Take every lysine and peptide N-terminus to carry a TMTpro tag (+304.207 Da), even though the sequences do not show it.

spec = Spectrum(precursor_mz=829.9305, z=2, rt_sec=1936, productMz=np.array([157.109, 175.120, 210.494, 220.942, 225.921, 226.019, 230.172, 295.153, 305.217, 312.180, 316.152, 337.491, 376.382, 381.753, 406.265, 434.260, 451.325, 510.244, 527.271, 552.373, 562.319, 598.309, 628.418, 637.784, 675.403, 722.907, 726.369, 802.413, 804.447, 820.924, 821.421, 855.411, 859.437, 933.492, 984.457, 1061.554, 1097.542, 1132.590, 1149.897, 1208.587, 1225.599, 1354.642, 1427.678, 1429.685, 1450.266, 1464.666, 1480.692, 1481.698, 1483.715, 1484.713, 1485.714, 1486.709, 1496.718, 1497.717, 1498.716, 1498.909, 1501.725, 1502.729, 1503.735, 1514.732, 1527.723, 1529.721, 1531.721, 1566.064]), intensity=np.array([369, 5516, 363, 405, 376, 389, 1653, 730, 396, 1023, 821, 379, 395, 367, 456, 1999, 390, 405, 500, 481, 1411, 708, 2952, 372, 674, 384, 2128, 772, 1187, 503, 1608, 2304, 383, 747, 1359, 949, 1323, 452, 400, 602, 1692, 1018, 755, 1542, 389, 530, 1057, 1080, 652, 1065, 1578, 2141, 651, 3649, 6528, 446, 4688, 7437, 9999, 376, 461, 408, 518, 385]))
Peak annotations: 175.120: y1 +R, 312.180: y2 +H, 527.271: y4 +SQ, 598.309: y5 +A, 726.369: y6 +Q, 855.411: y7 +E, 984.457: y8 +E, 1097.542: y9 +L, 1225.599: y10 +Q, 434.260: b1 +E, 562.319: b2 +Q, 675.403: b3 +L, 804.447: b4 +E, 933.492: b5 +E, 1061.554: b6 +Q, 1132.590: b7 +A, 157.109: y1-H2O, 295.153: y2-NH3, 510.244: y4-NH3, 406.265: a1, 820.924: parent-H2O^2, 821.421: parent-NH3^2, 305.217: intact tag
Proposed peptides:
1) EQLEEQASQHR (0.99)
Elemental formula: C62[13C]7H112N20[15N]2O25; Calculated monoisotopic mass: 1657.8345 Da; Share of listed intensity explained: 32%; Bond coverage: 9 of 10; Precursor neutral mass: 1657.846 Da

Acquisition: Material from Mus musculus was analysed. Digest: trypsin. How were the spectra acquired? On Orbitrap Exploris 480, using HCD.